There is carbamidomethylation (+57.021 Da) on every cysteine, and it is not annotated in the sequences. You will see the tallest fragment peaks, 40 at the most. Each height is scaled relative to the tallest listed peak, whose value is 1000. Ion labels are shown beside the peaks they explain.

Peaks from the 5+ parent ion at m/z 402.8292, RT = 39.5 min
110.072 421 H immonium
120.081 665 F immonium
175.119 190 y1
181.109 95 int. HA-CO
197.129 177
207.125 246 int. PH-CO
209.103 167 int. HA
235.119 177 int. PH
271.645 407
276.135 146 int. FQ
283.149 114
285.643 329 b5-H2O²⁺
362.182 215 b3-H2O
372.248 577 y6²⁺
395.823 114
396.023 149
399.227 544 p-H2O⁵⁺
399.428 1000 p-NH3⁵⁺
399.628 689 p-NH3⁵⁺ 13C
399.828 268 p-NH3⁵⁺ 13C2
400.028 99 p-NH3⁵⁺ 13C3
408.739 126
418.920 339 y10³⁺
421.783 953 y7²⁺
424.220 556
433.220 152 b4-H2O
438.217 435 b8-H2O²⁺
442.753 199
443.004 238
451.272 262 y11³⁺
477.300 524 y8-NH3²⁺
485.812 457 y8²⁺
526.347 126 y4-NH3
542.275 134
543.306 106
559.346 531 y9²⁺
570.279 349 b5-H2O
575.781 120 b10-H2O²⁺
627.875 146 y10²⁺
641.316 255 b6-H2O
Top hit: ELHAHAPHFQVSLLRVR
ID confidence: probable
PTMs: none; Elemental formula: C91H144N30O22; Calculated monoisotopic mass: 2009.1071 Da; Mass error: +1.2 ppm; Share of listed intensity explained: 82%; Cleavages seen: 7 of 16; Species: Homo sapiens; Observed mass: 2009.110 Da; Order taken from the database: E1-A6, S12-V16

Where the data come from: Biological source: Homo sapiens. The proteins had been digested by trypsin. Method used for fragmentation: HCD.